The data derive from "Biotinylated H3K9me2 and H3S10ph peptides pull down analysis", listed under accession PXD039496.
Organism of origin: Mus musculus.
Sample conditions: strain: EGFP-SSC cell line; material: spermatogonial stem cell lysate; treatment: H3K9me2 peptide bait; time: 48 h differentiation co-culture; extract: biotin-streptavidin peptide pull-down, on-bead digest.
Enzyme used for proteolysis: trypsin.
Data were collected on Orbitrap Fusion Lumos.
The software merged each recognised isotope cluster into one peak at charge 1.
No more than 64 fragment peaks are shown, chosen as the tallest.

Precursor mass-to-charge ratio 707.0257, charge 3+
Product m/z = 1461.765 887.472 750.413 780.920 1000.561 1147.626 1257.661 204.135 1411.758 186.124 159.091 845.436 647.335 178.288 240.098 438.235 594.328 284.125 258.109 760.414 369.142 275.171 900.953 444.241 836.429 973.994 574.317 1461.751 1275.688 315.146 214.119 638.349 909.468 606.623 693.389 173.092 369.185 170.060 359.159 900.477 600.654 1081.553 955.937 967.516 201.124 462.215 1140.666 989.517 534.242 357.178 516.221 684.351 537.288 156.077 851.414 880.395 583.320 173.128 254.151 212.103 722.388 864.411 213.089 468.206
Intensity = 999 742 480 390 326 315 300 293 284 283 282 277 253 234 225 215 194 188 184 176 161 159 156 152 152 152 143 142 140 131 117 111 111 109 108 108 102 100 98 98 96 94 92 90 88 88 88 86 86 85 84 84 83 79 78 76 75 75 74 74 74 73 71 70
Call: ATEQEVWQFLHGVGVYAGK 0.99
Formula: C98H143N25O28
Precursor neutral mass: 2118.055 Da
Fragment annotation: 159.09 is imm W, 173.09 is b2, 186.12 is y2-H2O, 204.14 is y2, 214.12 is int. GVG, 240.10 is int. EQ-H2O, 258.11 is int. EQ, 275.17 is y3, 284.13 is b3-H2O, 315.15 is int. WQ, 357.18 is int. QEV, 359.16 is int. TEQ, 438.24 is y4, 444.24 is y9++, 462.22 is int. WQF, 574.32 is y11++, 594.33 is y6, 638.35 is y12++, 693.39 is y7, 750.41 is y8, 780.92 is y14++, 836.43 is y15-H2O++, 845.44 is y15++, 887.47 is y9, 900.95 is y16-NH3++, 909.47 is y16++, 973.99 is y17++, 1000.56 is y10, 1147.63 is y11, 1275.69 is y12, 1461.77 is y13